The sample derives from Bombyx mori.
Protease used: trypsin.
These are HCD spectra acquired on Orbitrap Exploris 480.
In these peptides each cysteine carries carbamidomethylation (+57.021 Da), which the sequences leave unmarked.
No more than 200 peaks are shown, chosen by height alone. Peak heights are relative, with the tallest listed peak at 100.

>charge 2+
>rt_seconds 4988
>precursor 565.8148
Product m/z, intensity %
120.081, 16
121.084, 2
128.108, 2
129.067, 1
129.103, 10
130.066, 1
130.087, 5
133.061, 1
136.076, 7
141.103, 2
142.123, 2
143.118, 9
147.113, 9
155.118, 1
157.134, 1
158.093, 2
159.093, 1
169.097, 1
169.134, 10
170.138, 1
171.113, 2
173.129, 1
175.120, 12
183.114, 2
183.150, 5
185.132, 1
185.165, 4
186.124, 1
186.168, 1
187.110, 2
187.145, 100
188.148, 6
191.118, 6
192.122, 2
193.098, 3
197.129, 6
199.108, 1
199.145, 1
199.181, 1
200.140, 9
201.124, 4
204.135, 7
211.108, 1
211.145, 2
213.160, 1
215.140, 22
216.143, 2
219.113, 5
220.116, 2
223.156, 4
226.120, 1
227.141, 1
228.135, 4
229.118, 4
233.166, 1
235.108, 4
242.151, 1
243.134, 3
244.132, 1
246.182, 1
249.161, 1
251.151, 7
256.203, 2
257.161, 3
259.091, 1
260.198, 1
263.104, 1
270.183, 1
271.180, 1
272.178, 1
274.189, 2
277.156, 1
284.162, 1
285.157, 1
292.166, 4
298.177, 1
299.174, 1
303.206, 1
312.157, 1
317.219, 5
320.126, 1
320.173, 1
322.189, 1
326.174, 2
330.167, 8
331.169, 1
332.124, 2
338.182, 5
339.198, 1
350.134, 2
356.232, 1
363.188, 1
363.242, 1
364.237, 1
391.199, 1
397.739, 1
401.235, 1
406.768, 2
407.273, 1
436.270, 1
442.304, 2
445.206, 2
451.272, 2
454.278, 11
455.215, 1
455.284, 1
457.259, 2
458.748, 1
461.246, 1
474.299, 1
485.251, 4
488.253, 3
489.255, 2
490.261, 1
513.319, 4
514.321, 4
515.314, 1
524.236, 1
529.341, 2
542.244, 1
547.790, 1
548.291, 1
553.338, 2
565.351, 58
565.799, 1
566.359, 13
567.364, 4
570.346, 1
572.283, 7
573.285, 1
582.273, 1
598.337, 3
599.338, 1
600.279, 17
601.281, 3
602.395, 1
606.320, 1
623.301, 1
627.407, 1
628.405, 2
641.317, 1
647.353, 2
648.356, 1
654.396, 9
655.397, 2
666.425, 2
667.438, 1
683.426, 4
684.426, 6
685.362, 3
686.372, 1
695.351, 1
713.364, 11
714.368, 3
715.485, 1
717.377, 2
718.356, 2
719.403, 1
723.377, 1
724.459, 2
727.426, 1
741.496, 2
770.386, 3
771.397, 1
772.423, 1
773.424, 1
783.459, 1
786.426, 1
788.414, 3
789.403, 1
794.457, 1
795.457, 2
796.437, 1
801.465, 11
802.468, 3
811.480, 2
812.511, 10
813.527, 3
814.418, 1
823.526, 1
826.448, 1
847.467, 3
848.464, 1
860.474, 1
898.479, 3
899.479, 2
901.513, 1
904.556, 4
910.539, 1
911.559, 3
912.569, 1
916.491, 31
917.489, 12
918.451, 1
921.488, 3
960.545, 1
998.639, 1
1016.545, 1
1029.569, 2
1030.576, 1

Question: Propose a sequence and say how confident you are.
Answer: TLDFSLHIGK (secure, 99%)

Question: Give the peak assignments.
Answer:
147.113	y(1)
204.135	y(2)
317.219	y(3)
454.278	y(4)
654.396	y(6)
801.465	y(7)
401.235	y(7)²⁺
916.491	y(8)
458.748	y(8)²⁺
1029.569	y(9)
215.140	b(2)
330.167	b(3)
814.418	b(7)
129.103	y(1)-H2O
130.087	y(1)-NH3
186.124	y(2)-H2O
187.110	y(2)-NH3
436.270	y(4)-H2O
783.459	y(7)-H2O
898.479	y(8)-H2O
197.129	b(2)-H2O
312.157	b(3)-H2O
187.145	a(2)
143.118	internal IG-CO
171.113	internal IG
173.129	internal SL-CO
183.114	internal SL-H2O
201.124	internal SL
223.156	internal LH-CO
229.118	internal LD
235.108	internal FS
251.151	internal LH
263.104	internal DF
320.173	internal SLH-H2O
332.124	internal DFS-H2O
338.182	internal SLH
350.134	internal DFS
364.237	internal LHI
485.251	internal FSLH
120.081	F immonium
121.084	F immonium isotope
188.148	a(2) isotope
216.143	b(2) isotope
331.169	b(3) isotope
455.284	y(4) isotope
655.397	y(6) isotope
802.468	y(7) isotope
899.479	y(8)-H2O isotope
917.489	y(8) isotope
1030.576	y(9) isotope

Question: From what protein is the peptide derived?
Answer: Niemann-Pick disease type-C2 like protein (NPC2a, Q69FX2), residues 113 to 122 (not unique: other genes encoding it, 1).

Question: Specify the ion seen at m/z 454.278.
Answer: m/z 454.278 represents y(4), namely the last 4 residues (HIGK), charge 1+.

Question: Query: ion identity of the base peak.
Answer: It is a(2) at m/z 187.145: the first 2 residues (TL), charge 1+, minus CO.

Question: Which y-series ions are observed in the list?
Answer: y1, y2, y3, y4, y6, y7, y8 and y9.